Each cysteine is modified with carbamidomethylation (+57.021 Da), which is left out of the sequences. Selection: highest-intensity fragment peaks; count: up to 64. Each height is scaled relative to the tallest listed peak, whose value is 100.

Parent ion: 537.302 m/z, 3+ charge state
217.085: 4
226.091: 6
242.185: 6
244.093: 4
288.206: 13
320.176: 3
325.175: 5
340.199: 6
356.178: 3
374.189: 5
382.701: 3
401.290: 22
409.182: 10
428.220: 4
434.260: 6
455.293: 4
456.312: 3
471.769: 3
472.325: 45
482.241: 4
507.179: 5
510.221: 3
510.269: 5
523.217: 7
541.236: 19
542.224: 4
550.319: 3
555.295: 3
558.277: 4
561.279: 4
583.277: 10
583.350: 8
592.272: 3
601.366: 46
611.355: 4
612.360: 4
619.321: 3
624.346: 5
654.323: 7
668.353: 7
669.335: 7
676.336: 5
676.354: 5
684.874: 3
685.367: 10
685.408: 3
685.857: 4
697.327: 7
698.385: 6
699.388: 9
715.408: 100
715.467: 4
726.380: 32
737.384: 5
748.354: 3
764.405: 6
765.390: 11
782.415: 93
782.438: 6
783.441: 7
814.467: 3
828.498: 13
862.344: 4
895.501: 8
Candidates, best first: {"IKPNGGTNINEALLR": 0.99}
Chemical formula: C69H120N22O22; Calculated monoisotopic mass: 1608.8948 Da; Cleavages seen: 8 of 14; Observed mass: 1608.884 Da; Peptide ends: one end was not made by the enzyme
Identified fragments: {"715.41": "y6", "782.42": "b8", "601.37": "y5", "472.33": "y4", "401.29": "y3", "541.24": "internal-PNGGTN", "828.50": "y7", "288.21": "y2", "765.39": "b8-NH3", "895.50": "b9", "583.35": "y5-H2O", "764.41": "b8-H2O", "242.19": "b2", "340.20": "internal-KPN", "698.39": "y6-NH3", "676.35": "y13-NH3^2", "244.09": "internal-NE", "561.28": "b11-NH3^2", "455.29": "y4-NH3", "684.87": "y13^2", "382.70": "b8-H2O^2", "471.77": "y8^2"}

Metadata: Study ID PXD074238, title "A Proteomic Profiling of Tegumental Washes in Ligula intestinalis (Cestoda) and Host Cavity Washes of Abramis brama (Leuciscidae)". Recorded for this sample: extract: PBS wash with protease inhibitors. Peptides were produced with trypsin as the protease. The instrument was timsTOF Pro.